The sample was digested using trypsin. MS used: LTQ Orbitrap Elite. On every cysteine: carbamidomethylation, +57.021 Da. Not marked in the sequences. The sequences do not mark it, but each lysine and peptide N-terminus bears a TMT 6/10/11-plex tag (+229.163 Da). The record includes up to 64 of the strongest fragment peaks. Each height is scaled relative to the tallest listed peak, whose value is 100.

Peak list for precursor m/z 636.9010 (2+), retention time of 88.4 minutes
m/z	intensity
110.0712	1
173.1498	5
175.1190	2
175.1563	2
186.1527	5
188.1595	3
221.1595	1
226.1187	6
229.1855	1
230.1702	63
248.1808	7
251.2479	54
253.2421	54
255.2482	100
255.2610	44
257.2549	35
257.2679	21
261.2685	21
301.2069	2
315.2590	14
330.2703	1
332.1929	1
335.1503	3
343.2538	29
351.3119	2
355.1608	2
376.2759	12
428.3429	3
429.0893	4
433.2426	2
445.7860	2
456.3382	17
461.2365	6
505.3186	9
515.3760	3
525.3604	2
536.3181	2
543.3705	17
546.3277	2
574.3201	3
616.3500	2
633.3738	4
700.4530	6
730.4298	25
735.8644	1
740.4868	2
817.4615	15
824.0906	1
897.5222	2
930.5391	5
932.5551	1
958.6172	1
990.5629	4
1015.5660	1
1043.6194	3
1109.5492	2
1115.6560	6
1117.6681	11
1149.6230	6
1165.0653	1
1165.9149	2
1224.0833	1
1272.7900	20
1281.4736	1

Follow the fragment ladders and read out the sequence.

A neutral mass of 1271.787 Da follows from the precursor at m/z 636.9010 with charge 2+.

Start at 19.018 (water plus a proton) and follow the y series from the C-terminus:
y1 376.2759: +357.2581 = K(+229.16)
y2 505.3186: +129.0427 = E
y3 633.3738: +128.0552 = Q
y4 730.4298: +97.0560 = P
y5 817.4615: +87.0317 = S
y6 930.5391: +113.0776 = L/I
From the last y ion to the intact peptide (MH+): 342.26 = L/I with the terminal +229.16

b series from the N-terminal end, starting value H+ (1.007):
b1 343.2538: +342.2465 = L/I with the terminal +229.16
b2 456.3382: +113.0844 = L/I
b3 543.3705: +87.0323 = S
b(n) 897.5222: +354.1517 = a gap of unknown composition
How far from the last b ion to MH+ minus water? 357.26 = K(+229.16)

Peptide matched to the spectrum: LLSPQEK, computed mass 1271.785 Da. Caveat: nothing in these steps tells L from I.

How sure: firm
Fragment annotation: 230.1702 (whole tag), 315.2590 (a1), 343.2538 (b1), 355.1608 (internal-PQE), 376.2759 (y1), 428.3429 (a2), 456.3382 (b2), 505.3186 (y2), 515.3760 (a3), 525.3604 (b3-H2O), 543.3705 (b3), 616.3500 (y3-NH3), 633.3738 (y3), 730.4298 (y4), 817.4615 (y5), 897.5222 (b6), 930.5391 (y6), 1272.7900 (precursor)